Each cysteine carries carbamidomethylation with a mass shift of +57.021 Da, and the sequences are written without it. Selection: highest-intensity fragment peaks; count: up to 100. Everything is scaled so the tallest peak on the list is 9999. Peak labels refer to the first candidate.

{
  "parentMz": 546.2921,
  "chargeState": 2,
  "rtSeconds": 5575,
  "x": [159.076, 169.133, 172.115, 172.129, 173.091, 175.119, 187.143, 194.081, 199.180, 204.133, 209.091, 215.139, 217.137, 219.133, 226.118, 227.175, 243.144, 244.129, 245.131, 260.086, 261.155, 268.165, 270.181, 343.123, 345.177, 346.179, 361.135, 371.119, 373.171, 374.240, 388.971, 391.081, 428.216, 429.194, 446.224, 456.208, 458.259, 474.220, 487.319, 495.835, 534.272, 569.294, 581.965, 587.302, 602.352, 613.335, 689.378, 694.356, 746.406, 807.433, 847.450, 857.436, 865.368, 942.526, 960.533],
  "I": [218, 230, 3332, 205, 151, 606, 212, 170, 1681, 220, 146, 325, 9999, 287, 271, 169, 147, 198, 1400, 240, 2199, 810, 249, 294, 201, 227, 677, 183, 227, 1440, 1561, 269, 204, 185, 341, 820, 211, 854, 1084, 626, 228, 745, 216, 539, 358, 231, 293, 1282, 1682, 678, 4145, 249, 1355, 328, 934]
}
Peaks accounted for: 159.08: int(TG); 187.14: int(LT-CO); 199.18: int(LL-CO); 215.14: int(LT); 217.14: a(2); 227.18: int(LL); 243.14: y(2)-H2O; 244.13: y(2)-NH3; 245.13: b(2); 260.09: int(GSD); 261.16: y(2); 346.18: b(3); 361.14: int(TGSD); 373.17: int(GSDL); 374.24: y(3); 487.32: y(4); 602.35: y(5); 689.38: y(6); 746.41: y(7); 847.45: y(8); 942.53: y(9)-H2O; 960.53: y(9)
Call: MLTGSDLLNK (prob. 0.99)
Explained intensity: 61%
Bond coverage: 8 of 9
Neutral mass: 1090.570 Da

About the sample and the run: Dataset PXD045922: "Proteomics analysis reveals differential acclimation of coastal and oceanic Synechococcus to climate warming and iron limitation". Sample details: organism: Synechococcus sp; material: cells; medium: Aquil synthetic seawater. The proteins were cleaved with trypsin. Note that the instrument was Q Exactive.